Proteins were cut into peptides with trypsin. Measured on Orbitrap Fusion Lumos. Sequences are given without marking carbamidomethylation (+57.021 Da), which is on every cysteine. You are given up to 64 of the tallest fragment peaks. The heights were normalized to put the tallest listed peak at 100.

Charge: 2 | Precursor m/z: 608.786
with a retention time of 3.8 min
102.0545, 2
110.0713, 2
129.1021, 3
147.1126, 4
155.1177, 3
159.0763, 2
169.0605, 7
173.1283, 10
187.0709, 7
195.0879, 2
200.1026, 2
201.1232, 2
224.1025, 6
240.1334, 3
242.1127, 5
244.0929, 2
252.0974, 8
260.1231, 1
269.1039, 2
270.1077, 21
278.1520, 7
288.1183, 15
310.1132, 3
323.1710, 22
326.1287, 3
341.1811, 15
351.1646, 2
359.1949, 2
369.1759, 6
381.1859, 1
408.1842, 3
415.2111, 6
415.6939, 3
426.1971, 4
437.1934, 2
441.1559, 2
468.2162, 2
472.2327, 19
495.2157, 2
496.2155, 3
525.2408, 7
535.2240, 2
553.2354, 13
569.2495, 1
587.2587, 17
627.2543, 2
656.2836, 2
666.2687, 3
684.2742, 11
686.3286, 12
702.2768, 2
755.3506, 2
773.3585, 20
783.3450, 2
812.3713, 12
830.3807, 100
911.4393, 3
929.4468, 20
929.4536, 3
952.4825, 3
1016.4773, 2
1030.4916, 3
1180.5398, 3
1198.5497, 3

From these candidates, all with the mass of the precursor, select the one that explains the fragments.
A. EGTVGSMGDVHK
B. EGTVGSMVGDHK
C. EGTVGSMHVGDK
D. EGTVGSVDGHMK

D
Matching the b and y ions to the spectrum gives 9 for A, 9 for B, 9 for C and 13 for D.

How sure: 0.99
Fragment annotation: 102.0545 is a1, 110.0713 is Imm-H, 129.1021 is y1-18, 147.1126 is y1, 159.0763 is a2, 169.0605 is b2-18, 173.1283 is int. TV-28, 187.0709 is b2, 195.0879 is int. GH, 201.1232 is int. TV, 260.1231 is a3, 269.1039 is int. HM, 270.1077 is b3-18, 278.1520 is y2, 288.1183 is b3, 310.1132 is int. DGH, 326.1287 is int. GHM, 369.1759 is b4-18, 415.2111 is y3, 415.6939 is y8(2+), 426.1971 is b5-18, 441.1559 is int. DGHM, 472.2327 is y4, 569.2495 is y5-18, 587.2587 is y5, 686.3286 is y6, 755.3506 is y7-18, 773.3585 is y7, 812.3713 is y8-18, 830.3807 is y8, 911.4393 is y9-18, 929.4536 is y9, 1030.4916 is y10